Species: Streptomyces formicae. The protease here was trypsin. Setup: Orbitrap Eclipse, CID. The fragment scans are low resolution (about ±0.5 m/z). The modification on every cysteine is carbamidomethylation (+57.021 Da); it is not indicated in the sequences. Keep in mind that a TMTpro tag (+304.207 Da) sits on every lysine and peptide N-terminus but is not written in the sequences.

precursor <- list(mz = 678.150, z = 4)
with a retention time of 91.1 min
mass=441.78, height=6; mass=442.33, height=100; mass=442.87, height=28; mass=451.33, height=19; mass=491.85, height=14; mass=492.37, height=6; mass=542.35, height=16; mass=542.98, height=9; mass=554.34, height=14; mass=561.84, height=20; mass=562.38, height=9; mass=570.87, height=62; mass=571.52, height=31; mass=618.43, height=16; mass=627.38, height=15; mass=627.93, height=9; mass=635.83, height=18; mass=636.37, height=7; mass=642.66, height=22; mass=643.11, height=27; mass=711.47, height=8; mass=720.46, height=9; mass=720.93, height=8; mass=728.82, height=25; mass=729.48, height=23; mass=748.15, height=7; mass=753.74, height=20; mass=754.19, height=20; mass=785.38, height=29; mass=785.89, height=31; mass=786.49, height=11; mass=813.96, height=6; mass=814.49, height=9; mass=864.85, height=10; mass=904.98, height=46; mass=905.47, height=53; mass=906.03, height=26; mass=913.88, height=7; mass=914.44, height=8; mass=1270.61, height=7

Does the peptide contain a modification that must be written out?
No, none to report.

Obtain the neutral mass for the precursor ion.
2708.571 Da, which is the difference m/z − 1.00728 multiplied by 4.

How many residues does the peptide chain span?
Length: 16 residues.

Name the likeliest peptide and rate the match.
VYPGTDVAYWIGTVKK
Probability: 0.99
Other contenders: -

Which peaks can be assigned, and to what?
y2^2 442.33
y1 451.33
y3^2 491.85
y4^2 542.35
b8^2 554.34
y5^2 570.87
b9^2 635.83
a3 636.37
b10^2 728.82
b11^2 785.89
b12^2 813.96
b13^2 864.85
b14-18^2 904.98
b14^2 914.44
b9 1270.61

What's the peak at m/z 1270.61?
m/z 1270.61 is assigned as b9, that is, the first 9 residues (VYPGTDVAY), charge 1+.

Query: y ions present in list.
y1, y2, y3, y4 and y5.